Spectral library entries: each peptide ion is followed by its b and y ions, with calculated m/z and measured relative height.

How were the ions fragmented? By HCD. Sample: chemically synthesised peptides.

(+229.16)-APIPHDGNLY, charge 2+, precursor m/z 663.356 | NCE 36
295.165	1	y2
301.207	14	b1
373.232	10	b5^2
398.260	10	b2
430.745	18	b6^2
459.256	17	b7^2
511.344	100	b3
516.277	40	b8^2
572.819	5	b9^2
608.397	3	b4
718.315	2	y6
745.456	5	b5
815.368	6	y7
860.483	2	b6

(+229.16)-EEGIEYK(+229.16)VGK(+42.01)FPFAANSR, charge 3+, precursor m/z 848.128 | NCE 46
175.119	72	y1
262.151	28	y2
359.213	83	b1
376.194	14	y3
447.231	20	y4
488.255	63	b2
518.268	23	y5
545.277	100	b3
654.366	31	b7^2
658.361	52	b4
665.337	16	y6
703.900	10	b8^2
732.411	20	b9^2
762.389	50	y7
787.404	71	b5
817.464	17	b10^2
890.998	6	b11^2
909.458	15	y8
950.467	19	b6
1136.585	24	y10
1235.653	12	y11
1307.725	8	b7

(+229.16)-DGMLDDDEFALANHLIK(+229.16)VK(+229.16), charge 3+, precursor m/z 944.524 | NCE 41
345.197	56	b1
376.276	43	y1
402.219	51	b2
475.344	24	y2
533.259	74	b3
646.343	37	b4
761.370	53	b5
832.602	14	y3
876.397	45	b6
945.686	11	y4
991.424	100	b7
1058.770	5	y5
1120.467	82	b8
1267.535	22	b9
1338.572	14	b10
1451.656	5	b11
1522.693	2	b12

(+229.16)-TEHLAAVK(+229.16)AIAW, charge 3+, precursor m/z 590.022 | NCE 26
205.097	20	y1
276.134	25	y2
299.163	40	b3^2
355.705	65	b4^2
391.224	95	b5^2
426.742	100	b6^2
476.277	25	b7^2
597.319	75	b3
654.903	45	y10^2
690.424	45	b9^2
710.403	10	b4
746.966	60	b10^2
781.441	5	b5
782.485	45	b11^2
817.513	35	y5
852.478	5	b6
916.582	20	y6
987.619	40	y7
1058.656	35	y8

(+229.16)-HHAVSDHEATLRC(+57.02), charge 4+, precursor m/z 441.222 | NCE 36
179.048	16	y1
292.822	6	b6^3
335.150	29	y2
338.509	5	b7^3
381.523	8	b8^3
405.202	4	b9^3
438.730	39	b6^2
443.714	13	y7^2
448.234	41	y3
501.227	5	y8^2
507.259	20	b7^2
544.743	4	y9^2
549.281	76	y4
571.781	3	b8^2
594.277	7	y10^2
620.318	100	y5
749.361	39	y6
876.453	4	b6
886.420	9	y7
1088.479	5	y9

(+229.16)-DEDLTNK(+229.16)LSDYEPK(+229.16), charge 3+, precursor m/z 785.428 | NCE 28
345.197	9	b1
376.276	3	y1
473.328	66	y2
474.240	6	b2
589.267	28	b3
602.371	6	y3
637.853	16	b7^2
694.395	22	b8^2
702.351	3	b4
719.421	3	y8^2
737.911	9	b9^2
765.434	47	y4
776.443	6	y9^2
795.425	100	b10^2
803.398	3	b5
826.967	6	y10^2
876.956	9	b11^2
880.461	6	y5
883.509	22	y11^2
941.022	6	y12^2
941.478	34	b12^2
967.493	9	y6
1005.543	3	y13^2
1080.578	6	y7

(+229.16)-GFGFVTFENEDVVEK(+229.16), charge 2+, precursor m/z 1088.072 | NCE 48
287.192	74	b1
376.276	44	y1
434.260	52	b2
491.282	100	b3
505.318	23	y2
604.387	13	y3
638.350	90	b4
703.455	7	y4
737.418	27	b5
818.482	1	y5
838.466	15	b6
947.525	1	y6
985.534	3	b7
1114.577	2	b8
1228.620	1	b9

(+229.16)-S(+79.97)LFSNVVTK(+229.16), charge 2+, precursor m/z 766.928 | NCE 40
376.276	69	y1
397.169	32	b1
477.323	100	y2
510.253	3	b2
576.392	70	y3
657.321	8	b3
675.460	23	y4
789.503	18	y5
876.535	33	y6
957.464	3	b6
1023.604	19	y7
1136.688	10	y8

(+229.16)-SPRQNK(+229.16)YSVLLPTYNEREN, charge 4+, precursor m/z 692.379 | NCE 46
133.061	18	y1
262.103	4	y2
285.682	23	b3^2
317.202	84	b1
349.711	5	b4^2
390.577	5	b6^3
406.732	8	b5^2
418.204	37	y3
444.931	13	b7^3
473.942	97	b8^3
506.965	63	b9^3
511.731	2	y8^2
544.659	52	b10^3
547.247	19	y4
570.356	10	b3
582.354	11	b11^3
585.361	15	b6^2
661.290	27	y5
666.893	42	b7^2
698.415	3	b4
710.409	100	b8^2
759.943	53	b9^2
812.458	13	b5
816.485	23	b10^2
824.353	31	y6
873.027	4	b11^2
925.401	30	y7
1022.454	47	y8
1135.538	4	y9

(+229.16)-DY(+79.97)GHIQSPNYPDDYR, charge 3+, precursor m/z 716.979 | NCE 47
175.119	29	y1
338.182	100	y2
345.197	28	b1
391.657	37	b4^2
448.199	2	b5^2
453.209	15	y3
512.229	2	b6^2
568.236	2	y4
588.227	18	b2
645.248	38	b3
665.289	11	y5
782.307	23	b4
828.352	3	y6
895.391	2	b5
942.395	2	y7
1039.448	3	y8
1126.480	2	y9

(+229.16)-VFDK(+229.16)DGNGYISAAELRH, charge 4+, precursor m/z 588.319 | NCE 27
156.077	12	y1
277.656	1	y4^2
312.178	2	y2
313.174	6	y5^2
329.239	3	b1
348.693	5	y6^2
392.209	15	y7^2
425.262	8	y3
448.751	4	y8^2
474.800	7	b4^2
532.313	8	b5^2
554.305	13	y4
560.824	8	b6^2
591.334	3	b3
617.845	8	b7^2
625.342	25	y5
646.356	100	b8^2
696.379	18	y6
727.888	90	b9^2
732.400	7	b16^3
783.411	50	y7
784.430	38	b10^2
827.946	6	b11^2
863.464	2	b12^2
896.495	9	y8

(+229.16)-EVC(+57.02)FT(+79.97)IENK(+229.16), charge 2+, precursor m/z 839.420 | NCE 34
359.213	100	b1
376.276	45	y1
458.281	54	b2
490.319	57	y2
618.312	40	b3
619.361	39	y3
732.445	48	y4
765.380	26	b4

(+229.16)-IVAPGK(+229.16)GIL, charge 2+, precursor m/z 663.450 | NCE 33
132.102	2	y1
343.254	75	b1
407.273	5	y6^2
442.323	59	b2
512.850	24	b6^2
513.360	85	b3
541.360	18	b7^2
597.902	62	b8^2
716.487	7	y5
813.540	100	y6
884.577	52	y7
983.645	59	y8

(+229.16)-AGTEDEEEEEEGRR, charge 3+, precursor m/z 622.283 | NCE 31
175.119	21	y1
194.624	20	y3^2
259.146	25	y4^2
301.207	6	b1
323.667	23	y5^2
388.188	28	y6^2
388.242	3	y3
452.710	35	y7^2
459.276	5	b3
517.231	31	y8^2
581.752	100	y9^2
588.319	21	b4
639.266	25	y10^2
646.327	3	y5
703.346	66	b5
782.822	10	y13^2
832.389	31	b6
845.866	48	b13^2
904.412	3	y7
961.431	29	b7
1090.474	18	b8
1219.516	10	b9
1348.559	8	b10
1477.602	9	b11